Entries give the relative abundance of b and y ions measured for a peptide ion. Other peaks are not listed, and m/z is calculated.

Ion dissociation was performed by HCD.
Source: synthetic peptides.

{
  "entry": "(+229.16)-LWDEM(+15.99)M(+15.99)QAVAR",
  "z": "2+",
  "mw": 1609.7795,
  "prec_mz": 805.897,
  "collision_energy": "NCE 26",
  "mass": [773.403,644.361,343.254,175.119,529.334,967.434,1268.540],
  "relInt": [100,82,55,27,18,18,9],
  "ann": ["b4+","b3+","b1+","y1+","b2+","y8+","y10+"]
}

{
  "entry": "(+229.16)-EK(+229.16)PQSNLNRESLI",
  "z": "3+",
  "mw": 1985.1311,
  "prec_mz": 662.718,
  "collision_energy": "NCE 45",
  "mass": [571.832,359.213,1270.675,358.739,685.396,471.295,628.374,514.811,1045.564,731.405,958.532,132.102,617.362,716.471,332.218,407.265,814.470,1173.622,245.186,871.484],
  "relInt": [100,95,55,46,41,40,27,22,22,18,18,15,11,11,9,9,8,8,7,6],
  "ann": ["b6++","b1+","y11+","b2++","b8++","b4++","b7++","b5++","y9+","y6+","y8+","y1+","y5+","b2+","y3+","b3++","y12++","y10+","y2+","b11++"]
}

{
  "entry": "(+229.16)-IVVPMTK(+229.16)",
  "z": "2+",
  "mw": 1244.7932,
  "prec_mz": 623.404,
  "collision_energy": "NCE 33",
  "mass": [705.417,541.391,442.323,343.254,804.485,903.553,376.276,477.323,608.364,353.212,769.484,870.532],
  "relInt": [100,77,63,54,21,20,12,10,5,3,2,1],
  "ann": ["y4+","b3+","b2+","b1+","y5+","y6+","y1+","y2+","y3+","y4++","b5+","b6+"]
}

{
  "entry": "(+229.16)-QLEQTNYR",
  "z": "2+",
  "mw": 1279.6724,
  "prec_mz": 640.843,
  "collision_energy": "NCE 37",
  "mass": [358.229,600.355,175.119,923.458,471.313,728.414,943.505,681.331,810.374,829.462,338.182,452.225,553.273],
  "relInt": [100,94,81,62,56,50,50,44,31,31,19,12,12],
  "ann": ["b1+","b3+","y1+","y7+","b2+","b4+","b6+","y5+","y6+","b5+","y2+","y3+","y4+"]
}

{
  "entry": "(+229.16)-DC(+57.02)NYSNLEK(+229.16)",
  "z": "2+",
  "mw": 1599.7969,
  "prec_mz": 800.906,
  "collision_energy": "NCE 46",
  "mass": [345.197,619.271,376.276,505.228,983.409,782.334,505.318,869.366,618.402,819.477,732.445,1096.493,982.541,1225.536],
  "relInt": [100,78,57,43,31,30,28,20,13,11,7,4,2,2],
  "ann": ["b1+","b3+","y1+","b2+","b6+","b4+","y2+","b5+","y3+","y5+","y4+","b7+","y6+","b8+"]
}